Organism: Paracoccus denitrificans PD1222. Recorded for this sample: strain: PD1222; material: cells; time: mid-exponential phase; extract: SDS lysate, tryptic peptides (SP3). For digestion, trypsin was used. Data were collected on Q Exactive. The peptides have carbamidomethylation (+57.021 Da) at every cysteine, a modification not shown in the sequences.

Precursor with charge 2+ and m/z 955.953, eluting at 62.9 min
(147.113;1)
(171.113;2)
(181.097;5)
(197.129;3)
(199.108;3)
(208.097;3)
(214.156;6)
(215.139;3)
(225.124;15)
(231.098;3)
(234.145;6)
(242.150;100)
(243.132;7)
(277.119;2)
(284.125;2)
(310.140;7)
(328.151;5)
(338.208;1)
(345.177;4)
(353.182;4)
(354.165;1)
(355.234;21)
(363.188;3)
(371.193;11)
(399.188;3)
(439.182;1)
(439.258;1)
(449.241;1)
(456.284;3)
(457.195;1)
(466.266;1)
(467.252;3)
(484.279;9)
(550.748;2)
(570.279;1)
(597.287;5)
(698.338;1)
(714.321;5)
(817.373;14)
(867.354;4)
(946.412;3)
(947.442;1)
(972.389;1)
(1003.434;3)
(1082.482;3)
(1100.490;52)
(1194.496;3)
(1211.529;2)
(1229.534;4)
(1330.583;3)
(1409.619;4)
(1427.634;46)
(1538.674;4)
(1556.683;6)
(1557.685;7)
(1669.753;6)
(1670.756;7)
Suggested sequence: LQIEPTEPGEGYSFESK (confidence 99%)
Calculated monoisotopic mass: 1909.8945 Da | Explained intensity: 92% | Cleavages seen: 13 of 16 | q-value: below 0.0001 | Protein match: Elongation factor G (fusA, A1B023) | Position in protein: 527-543 | Protein's organism: Paracoccus denitrificans | Order not shown by the fragments: L1-Q2, G11-Y12, S13-F14
Ions assigned:
- 147.113: y1
- 171.113: internal-PT-CO
- 181.097: internal-PT-H2O
- 199.108: internal-PT
- 214.156: a2
- 225.124: b2-NH3
- 231.098: internal-TE
- 234.145: y2
- 242.150: b2
- 277.119: internal-FE
- 284.125: internal-EPG
- 310.140: internal-EPT-H2O
- 328.151: internal-EPT
- 338.208: b3-NH3
- 345.177: y3-H2O
- 353.182: internal-QIE-H2O
- 355.234: b3
- 363.188: y3
- 371.193: internal-QIE
- 456.284: a4
- 457.195: internal-EPTE
- 466.266: b4-H2O
- 467.252: b4-NH3
- 484.279: b4
- 550.748: y10++
- 597.287: y5
- 714.321: y13++
- 817.373: y7
- 946.412: y8
- 947.442: precursor-NH3++
- 1003.434: y9
- 1082.482: y10-H2O
- 1100.490: y10
- 1211.529: y11-H2O
- 1229.534: y11
- 1330.583: y12
- 1409.619: y13-H2O
- 1427.634: y13
- 1538.674: y14-H2O
- 1556.683: y14
- 1557.685: y14 isotope
- 1669.753: y15
- 1670.756: y15 isotope